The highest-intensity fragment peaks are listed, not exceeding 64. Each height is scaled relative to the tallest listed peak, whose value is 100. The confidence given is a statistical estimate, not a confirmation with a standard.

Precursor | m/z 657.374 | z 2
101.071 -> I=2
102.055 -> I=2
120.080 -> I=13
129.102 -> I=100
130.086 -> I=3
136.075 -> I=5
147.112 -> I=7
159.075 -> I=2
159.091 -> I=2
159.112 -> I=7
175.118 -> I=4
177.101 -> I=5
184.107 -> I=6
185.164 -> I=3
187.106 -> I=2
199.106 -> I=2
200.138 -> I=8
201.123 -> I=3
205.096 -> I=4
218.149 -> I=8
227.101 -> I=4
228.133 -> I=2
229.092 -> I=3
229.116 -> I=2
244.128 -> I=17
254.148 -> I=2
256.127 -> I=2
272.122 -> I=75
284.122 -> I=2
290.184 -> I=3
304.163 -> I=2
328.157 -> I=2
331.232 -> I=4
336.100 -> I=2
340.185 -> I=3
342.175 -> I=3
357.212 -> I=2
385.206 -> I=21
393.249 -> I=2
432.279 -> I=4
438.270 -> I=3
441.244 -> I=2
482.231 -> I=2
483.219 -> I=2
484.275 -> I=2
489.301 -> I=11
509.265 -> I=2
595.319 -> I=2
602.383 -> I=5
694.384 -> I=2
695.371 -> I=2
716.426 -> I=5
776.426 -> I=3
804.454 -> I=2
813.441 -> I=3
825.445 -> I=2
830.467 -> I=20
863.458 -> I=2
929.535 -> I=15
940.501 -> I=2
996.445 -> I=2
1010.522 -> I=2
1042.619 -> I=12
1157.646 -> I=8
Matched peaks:
a1: 129.102
y1-NH3: 130.086
y1: 147.112
int(GT): 159.075
y2-H2O: 200.138
y2-NH3: 201.123
y2: 218.149
int(NL): 228.133
int(NN): 229.092
int(DL): 229.116
a2: 244.128
b2: 272.122
int(VNN): 328.157
y3: 331.232
int(NNL): 342.175
a3: 357.212
b3: 385.206
y4: 432.279
int(LVNN): 441.244
b4: 484.275
y5: 489.301
y6: 602.383
y7: 716.426
y8-NH3: 813.441
b7: 825.445
y8: 830.467
y9: 929.535
y10: 1042.619
y11: 1157.646
Proposed sequence: [Carbamidomethyl]-VDLVNNLGTIAK (confidence 85%)
Modified residues: carbamidomethylation on the N-terminus | Formula: C57H100N16O19 | Theoretical neutral mass: 1312.7351 Da | Bond coverage: 11 of 11 | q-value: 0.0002 | Organism: Phaeodactylum tricornutum | Order taken from the database: none

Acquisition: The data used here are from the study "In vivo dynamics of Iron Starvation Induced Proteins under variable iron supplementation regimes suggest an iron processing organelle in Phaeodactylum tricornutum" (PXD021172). Organism of origin: Phaeodactylum tricornutum. Recorded for this sample: material: cells. The proteins were cleaved with trypsin. The mass spectrometer used for acquisition was Q Exactive Plus.